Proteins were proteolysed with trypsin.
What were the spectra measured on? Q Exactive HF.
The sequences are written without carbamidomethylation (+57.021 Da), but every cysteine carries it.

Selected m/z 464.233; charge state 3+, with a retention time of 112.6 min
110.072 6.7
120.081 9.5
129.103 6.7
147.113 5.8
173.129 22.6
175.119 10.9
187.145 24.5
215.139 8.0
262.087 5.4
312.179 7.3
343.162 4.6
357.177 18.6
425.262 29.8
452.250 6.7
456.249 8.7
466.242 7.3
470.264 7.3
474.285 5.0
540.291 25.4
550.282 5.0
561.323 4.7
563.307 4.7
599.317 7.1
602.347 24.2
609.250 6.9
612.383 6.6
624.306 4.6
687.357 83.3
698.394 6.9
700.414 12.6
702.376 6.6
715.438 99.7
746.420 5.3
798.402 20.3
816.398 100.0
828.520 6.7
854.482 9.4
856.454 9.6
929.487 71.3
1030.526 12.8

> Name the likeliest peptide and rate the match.
SICTLEFDLHR, probability 99%

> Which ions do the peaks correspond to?
110.07  imm. H
120.08  imm. F
173.13  a2
175.12  y1
187.15  TL-CO internal
215.14  TL internal
262.09  CT internal
312.18  y2
425.26  y3
456.25  y7-H2O²⁺
540.29  y4
687.36  y5
798.40  y6-H2O
816.40  y6
929.49  y7
1030.53  y8

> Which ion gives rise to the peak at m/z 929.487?
For m/z 929.487, the assignment is y7: the last 7 residues (LEFDLHR), charge 1+.

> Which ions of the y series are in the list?
y1, y2, y3, y4, y5, y6, y7 and y8.

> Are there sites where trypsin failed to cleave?
There are none.